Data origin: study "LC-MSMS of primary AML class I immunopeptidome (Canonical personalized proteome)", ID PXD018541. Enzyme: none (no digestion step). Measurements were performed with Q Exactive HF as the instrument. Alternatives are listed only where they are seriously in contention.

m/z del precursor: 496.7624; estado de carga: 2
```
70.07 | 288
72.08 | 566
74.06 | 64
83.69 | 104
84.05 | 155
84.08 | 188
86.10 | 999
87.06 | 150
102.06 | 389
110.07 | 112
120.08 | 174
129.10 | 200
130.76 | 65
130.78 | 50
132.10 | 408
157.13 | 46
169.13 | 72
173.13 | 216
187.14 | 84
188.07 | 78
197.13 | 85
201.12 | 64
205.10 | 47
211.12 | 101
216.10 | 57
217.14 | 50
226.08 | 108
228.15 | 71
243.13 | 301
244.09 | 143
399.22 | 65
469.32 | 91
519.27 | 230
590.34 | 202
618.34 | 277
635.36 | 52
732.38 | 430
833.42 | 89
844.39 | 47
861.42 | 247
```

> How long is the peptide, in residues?
The peptide has 9 residues.

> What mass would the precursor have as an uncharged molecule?
991.510 Da. Working: subtract the proton mass 1.00728 from the m/z, then multiply by 2.

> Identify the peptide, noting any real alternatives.
ARFGSVNEL (high)

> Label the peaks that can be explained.
132.10 = y1, 228.15 = b2, 519.27 = b5, 618.34 = b6, 732.38 = b7, 861.42 = b8, 243.13 = y2-18, 211.12 = b2-17, 844.39 = b8-17, 590.34 = a6, 833.42 = a8, 205.10 = internal-FG, 216.10 = internal-NE-28, 226.08 = internal-NE-18, 244.09 = internal-NE, 72.08 = imm. V, 84.05 = imm. E-18, 86.10 = imm. L/I, 87.06 = imm. N, 102.06 = imm. E, 120.08 = imm. F

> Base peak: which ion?
m/z 86.10 corresponds to imm. L/I, i.e. the immonium ion of leucine or isoleucine.